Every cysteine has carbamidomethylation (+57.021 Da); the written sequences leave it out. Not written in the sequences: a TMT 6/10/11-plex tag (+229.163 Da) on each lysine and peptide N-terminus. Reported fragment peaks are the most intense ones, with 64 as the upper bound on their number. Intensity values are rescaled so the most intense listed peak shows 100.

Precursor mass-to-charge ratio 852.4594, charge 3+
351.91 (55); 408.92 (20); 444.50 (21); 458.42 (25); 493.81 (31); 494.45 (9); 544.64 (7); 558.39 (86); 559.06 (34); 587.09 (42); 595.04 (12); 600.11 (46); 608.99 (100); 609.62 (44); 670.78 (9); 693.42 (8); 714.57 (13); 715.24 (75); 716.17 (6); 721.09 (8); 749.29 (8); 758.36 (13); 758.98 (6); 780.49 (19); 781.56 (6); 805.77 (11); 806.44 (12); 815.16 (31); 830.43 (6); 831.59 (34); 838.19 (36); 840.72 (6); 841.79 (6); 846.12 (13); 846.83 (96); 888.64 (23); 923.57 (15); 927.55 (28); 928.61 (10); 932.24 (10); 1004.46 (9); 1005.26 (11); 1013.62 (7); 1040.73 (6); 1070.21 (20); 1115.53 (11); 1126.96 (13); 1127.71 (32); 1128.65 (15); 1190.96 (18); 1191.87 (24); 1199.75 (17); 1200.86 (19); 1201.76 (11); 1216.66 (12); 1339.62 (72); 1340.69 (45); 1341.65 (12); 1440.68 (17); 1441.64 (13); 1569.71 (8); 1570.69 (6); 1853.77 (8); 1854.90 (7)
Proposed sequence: KDNVAETPDSLFSYLIER
Chance of being right: 99%
Modifications: only the fixed ones
Formula: C109[13C]8H185N25[15N]2O36
Calculated monoisotopic mass: 2554.3685 Da
Error: -4.7 ppm
Bond coverage: 14 of 17
Assignments: 351.91 b2 2+; 408.92 b3 2+; 458.42 b4 2+; 493.81 b5 2+; 558.39 b6 2+; 608.99 b7 2+; 670.78 y11 2+; 693.42 y5; 715.24 b9 2+; 721.09 y12 2+; 758.36 b10 2+; 780.49 y6; 781.56 y6 isotope; 806.44 b11-NH3 2+ or b11-H2O 2+; 815.16 b11 2+; 846.83 parent-H2O 3+; 888.64 b12 2+; 927.55 y7; 928.61 y7 isotope; 932.24 b13 2+; 1013.62 b14 2+; 1040.73 y8; 1070.21 b15 2+; 1126.96 b16 2+; 1127.71 y9; 1128.65 y9 isotope; 1199.75 b7-NH3; 1216.66 b7; 1339.62 y11; 1340.69 y11 isotope; 1440.68 y12; 1441.64 y12 isotope; 1569.71 y13; 1570.69 y13 isotope

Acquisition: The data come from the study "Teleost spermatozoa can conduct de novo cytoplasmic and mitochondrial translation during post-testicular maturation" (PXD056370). The sample analysed here came from Sparus aurata. Digestion was done with trypsin. Precursors were fragmented using CID. Low-resolution MS/MS; allow 0.5 m/z on fragment masses.